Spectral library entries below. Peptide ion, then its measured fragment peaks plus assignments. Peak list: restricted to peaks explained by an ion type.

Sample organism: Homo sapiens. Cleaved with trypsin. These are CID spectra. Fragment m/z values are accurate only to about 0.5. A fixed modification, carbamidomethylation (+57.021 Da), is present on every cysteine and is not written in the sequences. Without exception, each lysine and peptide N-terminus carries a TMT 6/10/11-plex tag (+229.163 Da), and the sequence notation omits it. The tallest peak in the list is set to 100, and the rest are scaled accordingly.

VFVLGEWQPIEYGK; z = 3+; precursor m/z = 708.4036
376.22 24 y(1)
419.77 11 y(5)^2
433.21 80 y(2)
468.22 92 y(6)^2
530.68 22 b(7)^2
532.05 39 y(7)^2
596.08 79 y(3)
596.97 20 y(3)+i
688.29 36 b(4)
689.10 21 b(4)+i
699.96 70 b(10)^2
702.56 12 precursor-H2O^3
725.20 40 y(4)
845.99 80 b(12)^2
874.38 100 b(6) or b(13)^2
935.43 85 y(6)
1060.42 32 b(7)
1061.39 13 b(7)+i
1188.44 85 b(8)
1189.35 50 b(8)+i
Conf.: confident

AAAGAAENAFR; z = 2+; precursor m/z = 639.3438
273.25 18 a(1)
301.22 45 b(1)
305.19 13 y(2)-NH3
344.32 16 a(2)
372.24 50 b(2)
373.23 5 b(2)+i
376.13 9 y(3)-NH3
393.35 6 y(3)
415.35 8 a(3)
443.27 56 b(3)
444.33 3 b(3)+i
490.15 15 y(4)-NH3
491.16 3 y(4)-NH3+i
500.30 27 b(4)
507.25 100 y(4)
508.31 13 y(4)+i
543.35 15 a(5)
571.33 70 b(5)
572.52 15 b(5)+i
624.33 3 b(6)-H2O
630.54 81 precursor-H2O^2
642.28 19 b(6)
643.22 6 b(6)+i
689.37 3 y(6)-H2O
771.31 95 b(7)
772.48 15 b(7)+i
778.38 13 y(7)
835.36 67 y(8)
836.36 17 y(8)+i
885.57 36 b(8)
906.43 63 y(9)
907.55 8 y(9)+i
956.39 50 b(9)
957.36 11 b(9)+i
977.46 73 y(10)
978.53 15 y(10)+i
1075.59 7 a(10)
1103.66 30 b(10)
1104.66 11 b(10)+i
Conf.: confident

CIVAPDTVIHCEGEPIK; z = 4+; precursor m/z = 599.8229
293.86 48 y(3)^2
376.26 15 y(1)
377.21 3 y(1)+i
489.35 7 y(2)
490.28 2 y(2)+i
503.24 2 b(2)
569.61 9 y(13)-H2O^3 or y(13)-NH3^3
575.54 11 y(13)^3
586.36 15 y(3)
587.40 6 y(3)+i
673.33 8 b(4)
674.43 4 b(4)+i
812.84 5 b(12)^2
906.42 100 b(14)^2
Conf.: confident

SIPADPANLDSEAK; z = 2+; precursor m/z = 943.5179
317.09 11 b(1)
376.23 5 y(1)
402.15 12 a(2)
430.10 20 b(2)
431.20 4 b(2)+i
447.14 4 y(2)
598.38 3 b(4)
663.12 20 y(4)
664.04 8 y(4)+i
713.24 93 b(5)
714.42 23 b(5)+i
778.28 5 y(5)
891.23 3 y(6)
1173.37 100 y(9)
1174.34 46 y(9)+i
1223.38 8 b(10)
1224.27 7 b(10)+i
1438.67 2 y(12)-H2O
1456.56 41 y(12)
1457.46 18 y(12)+i
1510.60 4 b(13)
Conf.: confident